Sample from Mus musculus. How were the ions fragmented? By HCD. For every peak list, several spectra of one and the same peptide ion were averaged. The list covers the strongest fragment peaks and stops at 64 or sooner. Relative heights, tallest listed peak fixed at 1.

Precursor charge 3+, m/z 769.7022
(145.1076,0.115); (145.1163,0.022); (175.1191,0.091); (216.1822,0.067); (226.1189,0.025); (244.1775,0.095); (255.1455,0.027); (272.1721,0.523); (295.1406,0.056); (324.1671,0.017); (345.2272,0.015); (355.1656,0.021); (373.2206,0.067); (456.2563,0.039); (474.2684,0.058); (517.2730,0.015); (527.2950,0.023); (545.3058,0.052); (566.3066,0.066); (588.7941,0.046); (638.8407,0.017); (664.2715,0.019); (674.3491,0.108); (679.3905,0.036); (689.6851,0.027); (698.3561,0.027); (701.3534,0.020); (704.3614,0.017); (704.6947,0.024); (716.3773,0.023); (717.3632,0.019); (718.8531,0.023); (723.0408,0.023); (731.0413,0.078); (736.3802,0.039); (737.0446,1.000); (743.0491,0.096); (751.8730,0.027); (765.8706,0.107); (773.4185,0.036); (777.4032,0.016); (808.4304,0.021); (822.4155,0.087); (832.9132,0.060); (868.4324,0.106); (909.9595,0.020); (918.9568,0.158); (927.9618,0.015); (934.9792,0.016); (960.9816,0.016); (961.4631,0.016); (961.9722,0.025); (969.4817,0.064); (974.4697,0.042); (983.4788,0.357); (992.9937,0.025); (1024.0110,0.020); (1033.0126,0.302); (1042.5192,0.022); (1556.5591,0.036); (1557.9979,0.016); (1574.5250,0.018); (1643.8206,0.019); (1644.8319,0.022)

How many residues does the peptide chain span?
Residue count: 18.

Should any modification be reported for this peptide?
Yes, this peptide carries an iTRAQ 4-plex tag on the N-terminus, carbamidomethylation on C7 and phosphorylation on S16.

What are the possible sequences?
- (+144.10)-VETAEVC(+57.02)SRPQELPQS(+79.97)PR	0.99

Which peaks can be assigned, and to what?
precursor-H3PO4+++ = 737.0446, y2 = 272.1721, y17-H3PO4++ = 983.4788, y16-H3PO4++ = 918.9568, cleaved tag = 145.1076, b5 = 674.3491, b12++ = 765.8706, y15-H3PO4++ = 868.4324, b1 = 244.1775, y1 = 175.1191, b13++ = 822.4155, b2 = 373.2206, a1 = 216.1822, y5-H3PO4 = 566.3066, b16-H3PO4++ = 969.4817, y14-H3PO4++ = 832.9132, b3 = 474.2684, b4 = 545.3058, b9++ = 588.7941, b3-H2O = 456.2563, b6 = 773.4185, y6-H3PO4 = 679.3905, y2-NH3 = 255.1455, int(PQ) = 226.1189, y12-H3PO4++ = 718.8531, b4-H2O = 527.2950, b13 isotope = 1644.8319, y7-H3PO4 = 808.4304, int(PQE) = 355.1656, b11++ = 701.3534, b13 = 1643.8206, y11-H3PO4++ = 638.8407, a2 = 345.2272, y9-H3PO4++ = 517.2730

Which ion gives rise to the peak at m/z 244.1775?
At m/z 244.1775 the ion is b1, which denotes the first residue (V), charge 1+.